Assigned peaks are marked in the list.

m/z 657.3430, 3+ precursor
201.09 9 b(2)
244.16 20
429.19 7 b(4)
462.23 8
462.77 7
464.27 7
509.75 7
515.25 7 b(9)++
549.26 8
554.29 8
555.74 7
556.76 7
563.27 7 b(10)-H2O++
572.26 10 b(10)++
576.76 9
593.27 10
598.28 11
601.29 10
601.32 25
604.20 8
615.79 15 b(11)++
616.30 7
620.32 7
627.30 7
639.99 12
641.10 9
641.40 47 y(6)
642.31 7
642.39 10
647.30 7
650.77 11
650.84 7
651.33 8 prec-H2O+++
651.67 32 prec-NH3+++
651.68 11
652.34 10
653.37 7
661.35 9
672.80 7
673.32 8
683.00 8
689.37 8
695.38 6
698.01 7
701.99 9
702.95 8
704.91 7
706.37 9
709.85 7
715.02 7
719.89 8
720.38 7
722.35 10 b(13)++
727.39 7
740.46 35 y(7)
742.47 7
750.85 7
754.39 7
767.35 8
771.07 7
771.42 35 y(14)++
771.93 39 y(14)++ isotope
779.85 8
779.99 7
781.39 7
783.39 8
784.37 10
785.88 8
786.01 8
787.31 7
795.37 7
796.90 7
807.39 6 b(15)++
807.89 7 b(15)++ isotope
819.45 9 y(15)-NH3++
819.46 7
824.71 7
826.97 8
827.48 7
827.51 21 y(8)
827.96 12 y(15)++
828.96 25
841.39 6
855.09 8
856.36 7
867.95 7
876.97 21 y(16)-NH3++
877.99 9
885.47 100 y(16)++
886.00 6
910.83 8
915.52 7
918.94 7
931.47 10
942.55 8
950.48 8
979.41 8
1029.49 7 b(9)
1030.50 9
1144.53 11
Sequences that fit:
* AEDISRLDENSVNLGIPK | 0.99
Elemental formula: C83H140N24O31; Monoisotopic mass: 1969.0116 Da; Mass error: -2.3 ppm; Intensity explained: 40%; Bond coverage: 9 of 17; From protein: Bifunctional NAD(P)H-hydrate repair enzyme (nnrE, A0ABY6HX01); Protein positions: 11-28; Observed mass: 1969.007 Da

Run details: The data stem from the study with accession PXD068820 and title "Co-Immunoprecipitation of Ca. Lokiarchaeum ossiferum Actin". Source organism: Candidatus Lokiarchaeum ossiferum. Sample details: material: formaldehyde-crosslinked cell lysate; treatment: anti-Lokiactin antibody pull-down; extract: immunoprecipitation, on-bead digest. Proteolysis: trypsin. Measured on timsTOF HT.